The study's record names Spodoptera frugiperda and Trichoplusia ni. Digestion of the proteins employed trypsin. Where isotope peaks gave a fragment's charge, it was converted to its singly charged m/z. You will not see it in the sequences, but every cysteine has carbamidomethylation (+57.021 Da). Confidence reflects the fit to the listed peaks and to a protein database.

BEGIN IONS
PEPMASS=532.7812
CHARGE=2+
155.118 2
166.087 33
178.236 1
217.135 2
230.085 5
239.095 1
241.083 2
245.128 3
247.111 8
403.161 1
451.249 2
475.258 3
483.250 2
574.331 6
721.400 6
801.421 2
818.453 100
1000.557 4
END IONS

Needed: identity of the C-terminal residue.
That is arginine (R).

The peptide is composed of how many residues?
The peptide is 9 residues long.

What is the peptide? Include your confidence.
VM[Oxidation]PFVQATR, 0.99

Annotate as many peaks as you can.
int(PF-CO) = 217.135, int(PF) = 245.128, b2 = 247.111, y8-CH4SO^2 = 451.249, y4 = 475.258, y8^2 = 483.250, y5 = 574.331, y6 = 721.400, y7-NH3 = 801.421, y7 = 818.453

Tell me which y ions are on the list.
y4, y5, y6, y7 and y8.

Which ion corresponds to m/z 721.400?
That's y6 at m/z 721.400, in other words the last 6 residues (FVQATR), charge 1+.

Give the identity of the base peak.
The peak at m/z 818.453 is y7: the last 7 residues (PFVQATR), charge 1+.